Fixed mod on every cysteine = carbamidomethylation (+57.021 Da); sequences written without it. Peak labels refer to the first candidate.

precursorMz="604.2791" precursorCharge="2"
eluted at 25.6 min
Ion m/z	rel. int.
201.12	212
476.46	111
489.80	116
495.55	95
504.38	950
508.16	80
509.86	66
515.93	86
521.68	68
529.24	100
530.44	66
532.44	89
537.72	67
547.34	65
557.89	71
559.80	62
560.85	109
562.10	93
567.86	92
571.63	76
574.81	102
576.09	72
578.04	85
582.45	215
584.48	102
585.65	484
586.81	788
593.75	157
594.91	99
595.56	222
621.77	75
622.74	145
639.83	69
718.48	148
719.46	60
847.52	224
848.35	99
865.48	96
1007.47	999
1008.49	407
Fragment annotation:
- 201.12: b2
- 476.46: y4
- 504.38: y8^2+
- 595.56: precursor-H2O^2+
- 718.48: y6
- 719.46: y6 isotope
- 847.52: y7
- 848.35: y7 isotope
- 1007.47: y8
- 1008.49: y8 isotope
Peptide matches:
* TVCELEAEEK - 60%
Precursor neutral mass: 1206.544 Da

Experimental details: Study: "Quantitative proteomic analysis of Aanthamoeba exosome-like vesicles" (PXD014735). Organism: Acanthamoeba castellanii. Digestion enzyme: trypsin. MS/MS on LTQ Orbitrap, fragmentation by CID. Fragment masses are of low resolution, good to about 0.5 m/z.